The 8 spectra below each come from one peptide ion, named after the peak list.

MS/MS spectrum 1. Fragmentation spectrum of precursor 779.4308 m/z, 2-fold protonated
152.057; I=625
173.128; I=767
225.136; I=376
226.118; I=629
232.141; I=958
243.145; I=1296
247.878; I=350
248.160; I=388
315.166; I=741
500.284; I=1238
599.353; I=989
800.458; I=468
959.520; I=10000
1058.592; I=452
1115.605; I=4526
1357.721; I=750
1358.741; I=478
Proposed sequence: TVNKGVPVLTTTDGR - highly likely
Modified residues: none; Molecular formula: C66H116N20O23; Monoisotopic mass: 1556.8522 Da; Bonds covered: 5 of 14
Fragment ions:
y2+ +GR	232.141
y9+	959.520
y10+ +V	1058.592
y11+ +G	1115.605
b3+ +TVN	315.166
b5+ +KG	500.284
b6+ +V	599.353
a2+	173.128
int(NK)	243.145

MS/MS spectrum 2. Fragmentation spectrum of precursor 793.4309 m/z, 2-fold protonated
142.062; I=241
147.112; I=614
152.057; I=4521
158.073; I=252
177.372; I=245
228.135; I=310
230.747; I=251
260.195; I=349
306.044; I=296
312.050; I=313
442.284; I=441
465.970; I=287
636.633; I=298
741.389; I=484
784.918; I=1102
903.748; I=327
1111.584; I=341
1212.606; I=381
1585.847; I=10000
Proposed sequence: RDEVIQQLETNLK - highly likely
Modified residues: none; Molecular formula: C67H116N20O24; Monoisotopic mass: 1584.8471 Da; Bonds covered: 5 of 12
Fragment ions:
y1+ +K	147.112
y2+ +L	260.195
b6+	741.389
b9+ +QLE	1111.584
b10+ +T	1212.606
prec-NH3++	784.918
prec+	1585.847

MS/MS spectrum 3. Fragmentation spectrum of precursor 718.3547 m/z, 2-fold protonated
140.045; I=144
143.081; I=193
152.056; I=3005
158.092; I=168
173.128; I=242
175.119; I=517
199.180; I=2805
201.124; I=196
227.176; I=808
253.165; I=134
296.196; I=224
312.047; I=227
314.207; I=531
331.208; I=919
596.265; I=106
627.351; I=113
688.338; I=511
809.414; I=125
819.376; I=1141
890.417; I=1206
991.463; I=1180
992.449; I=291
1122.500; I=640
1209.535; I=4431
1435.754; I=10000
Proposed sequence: IISMTAMNQDGVR - almost certain
Modified residues: none; Molecular formula: C58H102N18O20S2; Monoisotopic mass: 1434.6959 Da; Bonds covered: 8 of 12
Fragment ions:
y1+ +R	175.119
y3+ +GV	331.208
y6+ +NQD	688.338
y7+ +M	819.376
y8+ +A	890.417
y9+ +T	991.463
y10+ +M	1122.500
y11+ +S	1209.535
b2+ +II	227.176
b3+ +S	314.207
y1-NH3+	158.092
y11-H2O++	596.265
b3-H2O+	296.196
a2+	199.180
int(IS-CO)	173.128
int(IS)	201.124

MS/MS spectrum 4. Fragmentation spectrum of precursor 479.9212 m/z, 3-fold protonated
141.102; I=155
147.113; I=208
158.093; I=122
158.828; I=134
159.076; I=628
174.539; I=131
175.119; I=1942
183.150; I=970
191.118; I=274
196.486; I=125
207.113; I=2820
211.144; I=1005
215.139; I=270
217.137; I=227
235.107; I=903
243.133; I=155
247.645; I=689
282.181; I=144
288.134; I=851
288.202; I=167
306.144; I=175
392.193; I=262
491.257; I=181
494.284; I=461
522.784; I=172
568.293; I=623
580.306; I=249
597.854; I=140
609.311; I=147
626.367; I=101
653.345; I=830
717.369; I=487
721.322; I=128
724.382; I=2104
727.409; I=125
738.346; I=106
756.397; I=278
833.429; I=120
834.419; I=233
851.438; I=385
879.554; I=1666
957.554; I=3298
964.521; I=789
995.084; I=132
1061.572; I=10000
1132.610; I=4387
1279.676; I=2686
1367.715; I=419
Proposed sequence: ASFAPLIEDYRR - almost certain
Modified residues: none; Molecular formula: C65H100N18O19; Monoisotopic mass: 1436.7412 Da; Bonds covered: 9 of 11
Fragment ions:
y1+ +R	175.119
y3+ +YR	494.284
y3++	247.645
y4+ +D	609.311
y5+ +E	738.346
y6+ +I	851.438
y7+ +L	964.521
y8+ +P	1061.572
y9+ +A	1132.610
y10+ +F	1279.676
b2+ +AS	159.076
b3+ +F	306.144
y1-NH3+	158.093
y5-NH3+	721.322
y6-H2O+	833.429
b3-H2O+	288.134
int(PL-CO)	183.150
int(SF-CO)	207.113
int(PL)	211.144
int(IE-CO)	215.139
int(SF)	235.107
int(IE)	243.133
int(APL)	282.181
int(PLIED)	568.293

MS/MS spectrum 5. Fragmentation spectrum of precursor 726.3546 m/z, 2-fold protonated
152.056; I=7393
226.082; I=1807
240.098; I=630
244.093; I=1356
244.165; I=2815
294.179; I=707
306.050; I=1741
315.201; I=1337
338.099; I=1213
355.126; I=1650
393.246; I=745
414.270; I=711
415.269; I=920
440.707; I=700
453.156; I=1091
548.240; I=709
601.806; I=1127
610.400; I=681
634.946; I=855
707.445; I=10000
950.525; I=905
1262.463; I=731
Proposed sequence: ENEENEPPVVAPK - almost certain
Modified residues: none; Molecular formula: C62H98N16O24; Monoisotopic mass: 1450.6940 Da; Bonds covered: 7 of 12
Fragment ions:
y2+ +PK	244.165
y3+ +A	315.201
y4+ +V	414.270
y6+ +PV	610.400
y7+ +P	707.445
y9+ +NE	950.525
b2+ +EN	244.093
b2-H2O+	226.082
b3-H2O+	355.126
int(PPV)	294.179
int(PPVV)	393.246

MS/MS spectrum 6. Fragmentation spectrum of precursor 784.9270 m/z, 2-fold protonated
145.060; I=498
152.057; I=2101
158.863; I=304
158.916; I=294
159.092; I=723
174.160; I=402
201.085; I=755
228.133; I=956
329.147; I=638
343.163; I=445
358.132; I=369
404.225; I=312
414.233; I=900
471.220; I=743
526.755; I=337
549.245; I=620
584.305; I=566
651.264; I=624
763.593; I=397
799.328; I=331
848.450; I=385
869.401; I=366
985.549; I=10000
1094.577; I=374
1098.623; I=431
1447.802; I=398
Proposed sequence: LNDQLPLIIVC[Carbamidomethyl]DR - highly likely
Modified residues: carbamidomethylation on C11; Molecular formula: C68H117N19O21S; Monoisotopic mass: 1567.8392 Da; Bonds covered: 5 of 12
Fragment ions:
y4+	549.245
y8+	985.549
y9+ +L	1098.623
b2+ +LN	228.133
b3+ +D	343.163
b4+ +Q	471.220
b5+ +L	584.305

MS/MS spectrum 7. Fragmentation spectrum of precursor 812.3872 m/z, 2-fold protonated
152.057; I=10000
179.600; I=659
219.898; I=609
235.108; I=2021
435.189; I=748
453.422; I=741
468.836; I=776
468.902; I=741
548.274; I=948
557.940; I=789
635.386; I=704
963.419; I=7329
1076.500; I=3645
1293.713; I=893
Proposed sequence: YAEALIGEQDMDLR - highly likely
Modified residues: none; Molecular formula: C69H110N18O25S; Monoisotopic mass: 1622.7610 Da; Bonds covered: 4 of 13
Fragment ions:
y8+	963.419
y9+ +I	1076.500
b2+ +YA	235.108
b4+ +EA	435.189
b5+ +L	548.274

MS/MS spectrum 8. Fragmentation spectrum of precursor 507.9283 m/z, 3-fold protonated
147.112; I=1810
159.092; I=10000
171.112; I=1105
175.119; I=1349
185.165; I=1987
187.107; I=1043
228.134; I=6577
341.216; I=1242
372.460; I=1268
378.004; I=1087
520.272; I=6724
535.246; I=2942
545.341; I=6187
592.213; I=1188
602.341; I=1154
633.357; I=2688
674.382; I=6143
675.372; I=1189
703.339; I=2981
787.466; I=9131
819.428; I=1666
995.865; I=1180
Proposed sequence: KDGSFPAWLSGTQK - highly likely
Modified residues: none; Molecular formula: C69H104N18O21; Monoisotopic mass: 1520.7623 Da; Bonds covered: 5 of 13
Fragment ions:
y1+ +K	147.112
y5+	520.272
y6+ +L	633.357
y7+ +W	819.428
b5+	535.246
b7+ +PA	703.339
immonium W	159.092

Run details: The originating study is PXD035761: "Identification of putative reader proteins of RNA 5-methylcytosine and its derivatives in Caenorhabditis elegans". The sample under study is from Caenorhabditis elegans. The digest was prepared with trypsin. MS instrument: Q Exactive. Peaks come from MaxQuant's processed lists, in which most multiply charged fragments are given as 1+.